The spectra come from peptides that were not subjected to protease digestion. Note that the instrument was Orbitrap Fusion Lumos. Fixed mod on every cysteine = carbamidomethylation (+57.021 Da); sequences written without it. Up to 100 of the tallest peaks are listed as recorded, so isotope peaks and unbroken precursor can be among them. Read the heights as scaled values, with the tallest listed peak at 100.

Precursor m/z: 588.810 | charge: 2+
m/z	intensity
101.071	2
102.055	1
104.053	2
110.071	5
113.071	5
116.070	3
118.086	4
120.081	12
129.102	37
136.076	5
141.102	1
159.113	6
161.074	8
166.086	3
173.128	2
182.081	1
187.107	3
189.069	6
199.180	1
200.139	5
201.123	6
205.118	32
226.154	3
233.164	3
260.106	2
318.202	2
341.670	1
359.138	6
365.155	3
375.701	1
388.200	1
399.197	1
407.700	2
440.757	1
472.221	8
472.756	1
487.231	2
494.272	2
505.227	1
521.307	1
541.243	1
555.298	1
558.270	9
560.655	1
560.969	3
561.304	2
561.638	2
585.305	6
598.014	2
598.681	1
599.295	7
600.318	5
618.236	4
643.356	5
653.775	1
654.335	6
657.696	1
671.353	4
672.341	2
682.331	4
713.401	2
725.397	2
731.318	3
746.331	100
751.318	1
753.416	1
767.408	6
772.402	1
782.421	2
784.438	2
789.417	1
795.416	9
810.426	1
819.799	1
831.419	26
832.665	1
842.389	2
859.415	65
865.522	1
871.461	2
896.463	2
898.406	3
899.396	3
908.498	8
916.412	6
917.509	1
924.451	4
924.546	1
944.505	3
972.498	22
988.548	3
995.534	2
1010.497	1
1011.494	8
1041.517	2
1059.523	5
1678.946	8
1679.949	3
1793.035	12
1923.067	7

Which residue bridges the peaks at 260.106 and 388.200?
For a gap of 128.094, the match is lysine (K), with residue mass 128.095.

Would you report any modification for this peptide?
Yes, the peptide is modified: oxidation on M7.

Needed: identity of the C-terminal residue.
Valine, V.

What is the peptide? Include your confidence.
GMAKPNM(+15.99)IISV (very high)

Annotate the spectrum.
104.053 [imm M]; 118.086 [y1]; 161.074 [a2]; 173.128 [internal-IS-CO]; 187.107 [y2-H2O]; 189.069 [b2]; 200.139 [internal-AK]; 201.123 [internal-IS]; 205.118 [y2]; 226.154 [internal-KP]; 260.106 [b3]; 318.202 [y3]; 359.138 [internal-PNM(+15.99)]; 365.155 [b7-NH3++]; 388.200 [b4]; 472.221 [internal-PNM(+15.99)I]; 487.231 [internal-KPNM(+15.99)]; 585.305 [internal-PNM(+15.99)II]; 599.295 [b6]; 672.341 [internal-PNM(+15.99)IIS]; 682.331 [b7-CH4SO]; 746.331 [b7]; 789.417 [y7]; 795.416 [b8-CH4SO]; 831.419 [a8]; 842.389 [b8-NH3]; 859.415 [b8]; 908.498 [b9-CH4SO]; 917.509 [y8]; 924.546 [y9-CH4SO]; 944.505 [a9]; 972.498 [b9]; 988.548 [y9]; 995.534 [b10-CH4SO]; 1041.517 [b10-H2O]; 1059.523 [b10]

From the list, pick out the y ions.
y1, y2, y3, y7, y8 and y9.

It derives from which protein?
Fatty acid-binding protein, adipocyte (FABP4, P15090, Homo sapiens), residues 35 to 45.

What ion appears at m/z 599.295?
m/z 599.295: b6, the first 6 residues (GMAKPN), charge 1+.

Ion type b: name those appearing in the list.
b2, b3, b4, b6, b7, b8, b9 and b10.